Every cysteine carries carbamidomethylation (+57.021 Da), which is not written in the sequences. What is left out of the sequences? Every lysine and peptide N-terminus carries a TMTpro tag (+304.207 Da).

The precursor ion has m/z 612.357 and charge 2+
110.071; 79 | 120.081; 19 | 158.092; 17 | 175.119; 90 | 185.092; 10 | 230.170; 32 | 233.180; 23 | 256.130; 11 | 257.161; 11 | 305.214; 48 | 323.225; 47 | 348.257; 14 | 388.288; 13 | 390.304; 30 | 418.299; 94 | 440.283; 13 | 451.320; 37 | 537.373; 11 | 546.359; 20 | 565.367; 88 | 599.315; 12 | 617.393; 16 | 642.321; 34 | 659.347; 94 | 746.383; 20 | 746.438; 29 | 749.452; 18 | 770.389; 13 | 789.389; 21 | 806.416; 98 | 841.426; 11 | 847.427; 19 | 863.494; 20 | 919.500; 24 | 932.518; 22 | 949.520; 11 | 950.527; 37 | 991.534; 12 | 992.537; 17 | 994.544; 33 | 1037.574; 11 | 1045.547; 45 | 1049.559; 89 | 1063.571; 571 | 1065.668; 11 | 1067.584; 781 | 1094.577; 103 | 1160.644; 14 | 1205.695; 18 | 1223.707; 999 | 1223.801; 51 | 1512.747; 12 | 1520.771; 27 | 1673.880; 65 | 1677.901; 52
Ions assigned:
| m/z | ion |
|---|---|
| 1223.707 | precursor |
| 806.416 | y8 |
| 659.347 | y7 |
| 418.299 | b1 |
| 175.119 | y1 |
| 565.367 | b2 |
| 305.214 | intact tag |
| 950.527 | b7 |
| 642.321 | y7-17 |
| 390.304 | a1 |
| 932.518 | b7-18 |
| 789.389 | y8-17 |
| 863.494 | b6 |
| 120.081 | imm(F) |
| 749.452 | b4 |
| 158.092 | y1-17 |
| 537.373 | a2 |
| 257.161 | y2-17 |
Candidate peptides:
#1 LFPSGGSVR - firm, 99%
Modified residues: only the fixed ones | Elemental formula: C49[13C]7H91N13[15N]2O15 | Bond coverage: 6 of 8 | Order taken from the database: P3-S4

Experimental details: The sample material stems from Rattus norvegicus. Young adult (8 weeks) and aged (70 weeks) rats received ethanol or water by gavage every other day ten times, then were tested for spatial memory and behavioral flexibility. Hippocampal proteomes and phosphoproteomes were compared between ethanol- and water-treated rats within each age group using TMTpro multiplexing, with one plex per age group fractionated into many runs. Sample conditions: material: hippocampus; time: aged (70 weeks old at start); tmt mix: ethanol gavage and water gavage rats; fraction: 15. Cleaved with trypsin. What were the spectra measured on? Q Exactive HF.